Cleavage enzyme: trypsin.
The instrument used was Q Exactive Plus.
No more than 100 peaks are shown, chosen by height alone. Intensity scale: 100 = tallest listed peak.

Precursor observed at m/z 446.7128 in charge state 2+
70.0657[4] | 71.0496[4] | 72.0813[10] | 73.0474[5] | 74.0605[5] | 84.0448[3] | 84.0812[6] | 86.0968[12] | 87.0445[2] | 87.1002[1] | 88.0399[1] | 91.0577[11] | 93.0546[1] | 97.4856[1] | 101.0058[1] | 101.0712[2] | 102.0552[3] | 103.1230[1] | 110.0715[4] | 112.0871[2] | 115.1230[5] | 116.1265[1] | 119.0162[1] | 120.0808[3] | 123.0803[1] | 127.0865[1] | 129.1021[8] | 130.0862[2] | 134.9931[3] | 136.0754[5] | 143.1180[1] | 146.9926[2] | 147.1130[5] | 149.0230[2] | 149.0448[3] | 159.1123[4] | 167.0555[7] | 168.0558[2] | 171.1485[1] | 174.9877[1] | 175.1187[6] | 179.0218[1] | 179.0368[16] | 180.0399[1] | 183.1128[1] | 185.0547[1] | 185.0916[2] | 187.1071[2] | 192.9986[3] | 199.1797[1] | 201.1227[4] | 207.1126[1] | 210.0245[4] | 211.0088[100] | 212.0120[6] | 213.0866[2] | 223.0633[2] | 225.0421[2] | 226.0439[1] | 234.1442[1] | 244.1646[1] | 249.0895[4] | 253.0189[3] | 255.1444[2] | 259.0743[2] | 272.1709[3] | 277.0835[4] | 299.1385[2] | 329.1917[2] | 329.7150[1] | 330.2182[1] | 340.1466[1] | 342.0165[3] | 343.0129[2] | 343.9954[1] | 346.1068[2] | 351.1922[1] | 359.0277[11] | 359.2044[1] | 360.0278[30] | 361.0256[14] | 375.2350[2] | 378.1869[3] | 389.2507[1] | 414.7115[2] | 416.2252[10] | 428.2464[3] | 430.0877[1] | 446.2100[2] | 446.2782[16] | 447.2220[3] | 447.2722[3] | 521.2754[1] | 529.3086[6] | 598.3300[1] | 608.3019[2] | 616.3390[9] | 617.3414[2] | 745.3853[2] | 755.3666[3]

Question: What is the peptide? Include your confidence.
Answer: M(+15.99)ESLGSPR
Match probability: 99%

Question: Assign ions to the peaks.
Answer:
| m/z | ion |
|---|---|
| 175.1187 | y1 |
| 272.1709 | y2 |
| 359.2044 | y3 |
| 416.2252 | y4 |
| 529.3086 | y5 |
| 616.3390 | y6 |
| 745.3853 | y7 |
| 277.0835 | b2 |
| 255.1444 | y2-17 |
| 598.3300 | y6-18 |
| 213.0866 | b2-64 |
| 259.0743 | b2-18 |
| 346.1068 | b3-18 |
| 249.0895 | a2 |
| 414.7115 | precursor-64(2+) |
| 70.0657 | imm P |
| 84.0448 | imm E-18 |
| 86.0968 | imm L/I |
| 102.0552 | imm E |
| 112.0871 | imm R-17 |
| 87.1002 | imm L/I M+1 |
| 617.3414 | y6 M+1 |

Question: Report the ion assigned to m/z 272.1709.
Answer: m/z 272.1709: y2, the last 2 residues (PR), charge 1+.